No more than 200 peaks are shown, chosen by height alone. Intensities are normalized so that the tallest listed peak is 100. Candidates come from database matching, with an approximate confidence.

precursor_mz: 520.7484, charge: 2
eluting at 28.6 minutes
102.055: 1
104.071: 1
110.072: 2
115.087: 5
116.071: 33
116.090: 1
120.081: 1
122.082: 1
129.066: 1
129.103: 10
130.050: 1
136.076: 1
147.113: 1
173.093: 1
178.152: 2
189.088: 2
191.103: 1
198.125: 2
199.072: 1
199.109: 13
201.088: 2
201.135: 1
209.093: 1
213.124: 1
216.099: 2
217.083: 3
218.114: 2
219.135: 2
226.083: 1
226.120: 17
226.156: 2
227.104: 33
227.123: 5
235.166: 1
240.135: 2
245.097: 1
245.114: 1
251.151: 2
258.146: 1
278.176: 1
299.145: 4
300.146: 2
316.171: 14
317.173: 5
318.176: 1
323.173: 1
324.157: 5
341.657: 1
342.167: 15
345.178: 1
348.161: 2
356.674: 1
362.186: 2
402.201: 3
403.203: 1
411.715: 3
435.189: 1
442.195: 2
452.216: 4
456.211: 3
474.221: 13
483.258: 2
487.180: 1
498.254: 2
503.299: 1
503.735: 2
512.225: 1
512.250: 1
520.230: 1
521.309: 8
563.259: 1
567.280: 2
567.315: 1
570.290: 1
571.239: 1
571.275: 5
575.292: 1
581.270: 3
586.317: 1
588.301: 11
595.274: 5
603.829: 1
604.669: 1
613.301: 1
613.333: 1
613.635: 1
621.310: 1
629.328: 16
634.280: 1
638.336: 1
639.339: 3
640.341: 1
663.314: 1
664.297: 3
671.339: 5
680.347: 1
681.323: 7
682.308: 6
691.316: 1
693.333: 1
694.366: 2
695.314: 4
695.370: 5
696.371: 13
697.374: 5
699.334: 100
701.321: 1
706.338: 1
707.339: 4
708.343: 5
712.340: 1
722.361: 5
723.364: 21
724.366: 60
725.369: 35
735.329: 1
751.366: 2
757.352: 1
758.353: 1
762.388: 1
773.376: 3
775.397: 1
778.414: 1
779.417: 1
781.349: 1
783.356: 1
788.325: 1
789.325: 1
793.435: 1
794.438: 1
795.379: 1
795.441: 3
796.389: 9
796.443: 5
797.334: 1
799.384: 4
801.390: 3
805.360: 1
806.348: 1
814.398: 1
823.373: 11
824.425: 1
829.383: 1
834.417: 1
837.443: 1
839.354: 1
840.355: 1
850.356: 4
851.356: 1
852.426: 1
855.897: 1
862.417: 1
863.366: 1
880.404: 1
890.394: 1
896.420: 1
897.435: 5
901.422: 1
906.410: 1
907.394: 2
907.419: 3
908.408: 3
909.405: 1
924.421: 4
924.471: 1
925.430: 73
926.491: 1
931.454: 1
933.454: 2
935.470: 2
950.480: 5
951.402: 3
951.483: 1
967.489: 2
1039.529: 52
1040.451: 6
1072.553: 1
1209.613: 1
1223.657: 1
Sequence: KESEPQPEP, 0.99
Modified residues: none
Monoisotopic mass: 1039.4822 Da
Error: +0.0 ppm
Bond coverage: 7 of 8
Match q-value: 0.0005
Protein match: Pinin (PNN, Q9H307)
Position in protein: 464-472
Organism: Homo sapiens
Ion assignments: 102.06 (imm(E)), 116.07 (y1), 198.13 (int(PQ-CO)), 226.12 (int(PQ)), 227.10 (y2-H2O), 227.12 (int(PQ) M+1), 240.14 (b2-H2O), 245.11 (y2), 258.15 (b2), 323.17 (int(PQP)), 324.16 (y3-H2O), 341.66 (b6-NH3++), 342.17 (y3), 345.18 (b3), 442.20 (int(SEPQ)), 452.22 (y4-H2O), 456.21 (b4-H2O), 474.22 (b4), 567.28 (y5), 571.28 (b5), 671.34 (a6), 681.32 (b6-H2O), 682.31 (b6-NH3), 699.33 (b6), 783.36 (y7), 796.39 (b7), 897.44 (a8), 907.42 (b8-H2O), 908.41 (b8-NH3), 909.41 (b8-NH3 M+1), 925.43 (b8)
Probably co-isolated: SEMHLHDTA, 2+, precursor 520.73. Ions: 191.10 (y2), 217.08 (b2), 693.33 (y6), 735.33 (b6), 850.36 (b7), 951.40 (b8)

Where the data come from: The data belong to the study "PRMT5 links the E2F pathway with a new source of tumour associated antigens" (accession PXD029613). The sample is from Homo sapiens. Conditions of this sample: strain: HCT116; material: colon cancer cells. The experiment did not involve protease digestion of the sample. Instrument for these spectra: Orbitrap Fusion Lumos.